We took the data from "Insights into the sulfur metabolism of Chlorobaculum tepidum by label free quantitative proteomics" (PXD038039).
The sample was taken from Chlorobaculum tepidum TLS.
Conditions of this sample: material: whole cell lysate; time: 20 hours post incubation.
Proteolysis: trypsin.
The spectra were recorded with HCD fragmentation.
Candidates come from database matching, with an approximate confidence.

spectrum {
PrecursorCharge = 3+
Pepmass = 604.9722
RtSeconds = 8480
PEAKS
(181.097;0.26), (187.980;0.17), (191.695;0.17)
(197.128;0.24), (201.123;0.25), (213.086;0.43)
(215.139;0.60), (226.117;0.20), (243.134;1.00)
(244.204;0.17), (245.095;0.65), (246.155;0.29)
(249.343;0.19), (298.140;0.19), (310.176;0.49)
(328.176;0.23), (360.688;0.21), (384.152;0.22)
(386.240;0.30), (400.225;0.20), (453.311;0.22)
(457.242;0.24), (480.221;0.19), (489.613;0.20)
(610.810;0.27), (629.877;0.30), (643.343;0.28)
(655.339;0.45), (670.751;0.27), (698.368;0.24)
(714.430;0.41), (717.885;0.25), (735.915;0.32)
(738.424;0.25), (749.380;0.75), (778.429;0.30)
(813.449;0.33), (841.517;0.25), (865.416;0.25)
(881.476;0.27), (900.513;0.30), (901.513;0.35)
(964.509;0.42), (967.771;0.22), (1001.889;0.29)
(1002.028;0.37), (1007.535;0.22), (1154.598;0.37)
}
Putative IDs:
1. ISDPVM[Oxidation]FGHAVSVFYK [99%]
Modified residues: oxidation on M6
Bonds covered: 8 of 15
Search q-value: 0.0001
Species: Chlorobaculum tepidum
Observed mass: 1811.895 Da
Marked peaks: 201.12 (b2), 298.14 (b3-H2O), 310.18 (y2), 457.24 (y3), 643.34 (y5), 749.38 (y13^2+), 813.45 (y7), 1007.54 (y9), 1154.60 (y10)